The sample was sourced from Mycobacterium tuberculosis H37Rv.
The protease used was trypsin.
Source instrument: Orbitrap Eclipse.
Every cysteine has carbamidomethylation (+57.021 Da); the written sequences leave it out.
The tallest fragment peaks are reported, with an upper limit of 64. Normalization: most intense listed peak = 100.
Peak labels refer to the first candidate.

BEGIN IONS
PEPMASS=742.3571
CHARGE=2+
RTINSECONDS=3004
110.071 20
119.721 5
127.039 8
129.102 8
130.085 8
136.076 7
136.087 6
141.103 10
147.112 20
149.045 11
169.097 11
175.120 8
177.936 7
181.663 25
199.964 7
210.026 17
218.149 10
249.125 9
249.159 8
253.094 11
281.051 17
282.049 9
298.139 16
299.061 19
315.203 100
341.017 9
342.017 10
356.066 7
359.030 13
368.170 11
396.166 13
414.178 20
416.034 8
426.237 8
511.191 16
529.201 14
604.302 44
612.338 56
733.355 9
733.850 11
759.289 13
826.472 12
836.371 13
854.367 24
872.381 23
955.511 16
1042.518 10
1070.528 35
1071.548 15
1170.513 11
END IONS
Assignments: y1 +K = 147.112 | y2 +A = 218.149 | y3 +P = 315.203 | y6 +PAE = 612.338 | y8 +TL = 826.472 | y9 +E = 955.511 | y10 +D = 1070.528 | y11 2+ +H = 604.302 | b3 +EFH = 414.178 | b4 +D = 529.201 | b6 +ET = 759.289 | b7 +L = 872.381 | y1-H2O = 129.102 | y1-NH3 = 130.085 | y4-H2O = 426.237 | b3-H2O = 396.166 | b4-H2O = 511.191 | b7-H2O = 854.367 | a2 = 249.125 | parent-H2O 2+ = 733.355 | parent-NH3 2+ = 733.850 | internal-PA-CO = 141.103 | internal-PA = 169.097 | internal-HD = 253.094 | internal-PAE = 298.139 | Imm-H = 110.071
Best match: EFHDETLPAEPAK (confidence 99%)
Modifications: none | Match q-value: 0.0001 | Organism: Mycobacterium tuberculosis | Observed mass: 1482.700 Da | Order not fixed by the main ion series: E1-F2, P8-E10